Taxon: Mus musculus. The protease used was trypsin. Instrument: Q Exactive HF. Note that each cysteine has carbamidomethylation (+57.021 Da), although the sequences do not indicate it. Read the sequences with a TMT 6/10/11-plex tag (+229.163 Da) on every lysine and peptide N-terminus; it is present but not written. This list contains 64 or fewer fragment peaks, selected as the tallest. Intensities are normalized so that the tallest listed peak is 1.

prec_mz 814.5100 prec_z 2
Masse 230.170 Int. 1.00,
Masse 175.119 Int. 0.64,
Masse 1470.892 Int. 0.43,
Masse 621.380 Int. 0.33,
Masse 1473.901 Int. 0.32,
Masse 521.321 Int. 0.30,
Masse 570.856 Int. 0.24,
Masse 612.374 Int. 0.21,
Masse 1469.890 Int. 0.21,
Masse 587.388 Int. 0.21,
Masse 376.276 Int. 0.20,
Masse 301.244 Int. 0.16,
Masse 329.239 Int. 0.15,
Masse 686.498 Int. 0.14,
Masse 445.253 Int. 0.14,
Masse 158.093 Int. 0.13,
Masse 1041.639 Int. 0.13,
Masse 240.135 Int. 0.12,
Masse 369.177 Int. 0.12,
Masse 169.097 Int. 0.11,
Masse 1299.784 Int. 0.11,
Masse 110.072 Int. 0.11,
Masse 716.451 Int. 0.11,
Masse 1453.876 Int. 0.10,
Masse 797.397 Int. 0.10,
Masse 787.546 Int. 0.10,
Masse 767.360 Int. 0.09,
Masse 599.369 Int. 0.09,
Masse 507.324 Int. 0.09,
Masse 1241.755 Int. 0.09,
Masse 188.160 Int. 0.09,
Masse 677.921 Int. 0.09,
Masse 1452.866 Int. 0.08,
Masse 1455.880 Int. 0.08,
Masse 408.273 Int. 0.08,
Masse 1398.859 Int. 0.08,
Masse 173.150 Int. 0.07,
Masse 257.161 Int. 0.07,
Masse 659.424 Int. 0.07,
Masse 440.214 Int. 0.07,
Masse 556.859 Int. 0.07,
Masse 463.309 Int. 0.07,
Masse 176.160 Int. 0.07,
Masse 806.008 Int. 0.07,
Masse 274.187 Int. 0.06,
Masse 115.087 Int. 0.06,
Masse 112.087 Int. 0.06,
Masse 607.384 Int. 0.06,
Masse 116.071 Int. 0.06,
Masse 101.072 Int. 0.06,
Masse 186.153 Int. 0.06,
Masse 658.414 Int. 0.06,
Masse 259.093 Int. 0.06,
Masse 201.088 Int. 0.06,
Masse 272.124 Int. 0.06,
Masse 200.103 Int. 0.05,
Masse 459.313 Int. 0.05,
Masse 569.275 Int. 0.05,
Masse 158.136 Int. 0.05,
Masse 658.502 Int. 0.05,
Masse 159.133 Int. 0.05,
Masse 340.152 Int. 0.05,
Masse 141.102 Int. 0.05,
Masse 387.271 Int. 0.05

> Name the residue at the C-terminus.
That is arginine (R).

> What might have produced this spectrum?
1) VKEPEVTIVR [0.90]

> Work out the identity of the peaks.
175.119 [y1], 274.187 [y2], 387.271 [y3], 587.388 [y5], 1299.784 [y9], 329.239 [b1], 686.498 [b2], 1041.639 [b5], 521.321 [b5^2], 570.856 [b6^2], 1241.755 [b7], 621.380 [b7^2], 677.921 [b8^2], 158.093 [y1-NH3], 257.161 [y2-NH3], 612.374 [b7-H2O^2], 301.244 [a1], 658.502 [a2], 787.546 [a3], 112.087 [R-NH3 immonium], 230.170 [tag ion]

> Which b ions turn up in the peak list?
b1, b2, b5, b6, b7 and b8.